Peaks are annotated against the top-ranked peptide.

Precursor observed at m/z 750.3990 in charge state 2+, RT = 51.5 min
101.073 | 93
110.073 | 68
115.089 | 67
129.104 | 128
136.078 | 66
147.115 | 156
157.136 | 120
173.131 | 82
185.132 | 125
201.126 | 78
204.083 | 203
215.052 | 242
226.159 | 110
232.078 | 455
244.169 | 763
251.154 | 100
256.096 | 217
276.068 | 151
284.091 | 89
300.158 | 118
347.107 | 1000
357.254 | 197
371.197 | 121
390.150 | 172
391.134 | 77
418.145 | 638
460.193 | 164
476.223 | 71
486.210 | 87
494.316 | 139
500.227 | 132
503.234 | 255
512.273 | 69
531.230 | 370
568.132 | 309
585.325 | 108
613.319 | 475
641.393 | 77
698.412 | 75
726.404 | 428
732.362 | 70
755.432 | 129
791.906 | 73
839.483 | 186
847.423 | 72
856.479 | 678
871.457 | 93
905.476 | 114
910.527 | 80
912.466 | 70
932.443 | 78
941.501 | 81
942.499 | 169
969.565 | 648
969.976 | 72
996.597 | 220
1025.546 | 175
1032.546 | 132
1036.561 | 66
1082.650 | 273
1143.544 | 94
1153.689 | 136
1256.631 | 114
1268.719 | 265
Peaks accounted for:
ion	m/z
H immonium	110.073
y1-H2O	129.104
y1	147.115
int(AL-CO)	157.136
int(AL)	185.132
a2	204.083
y2-H2O	226.159
b2	232.078
y2	244.169
int(HL)	251.154
int(C(cam)D)	276.068
int(DAL)	300.158
b3	347.107
y3	357.254
a4	390.150
b4	418.145
int(C(cam)DAL)	460.193
y4	494.316
a5	503.234
b5	531.230
y6	755.432
y7	856.479
y8	969.565
y9	1082.650
b10	1143.544
y10	1153.689
b11	1256.631
y11	1268.719
Potential peptides: {"AC(cam)DALITNFHLPK": "99%"}
Modifications: carbamidomethylation on C2; Formula: C67H106N18O19S; Monoisotopic mass: 1498.7602 Da; Mass error: +15.5 ppm; Share of listed intensity explained: 62%; Bond coverage: 10 of 12; Species: Brochothrix thermosphacta; Neutral mass: 1498.783 Da; Residues the ladder does not order: A1-C2, N8-F9

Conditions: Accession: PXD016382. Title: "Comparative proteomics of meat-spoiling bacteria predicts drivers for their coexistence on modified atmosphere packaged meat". The sample: material: bacterial cells; medium: meat simulation medium; time: exponential growth phase. For digestion, trypsin was used. Note that the data were acquired on Q Exactive HF-X with HCD fragmentation.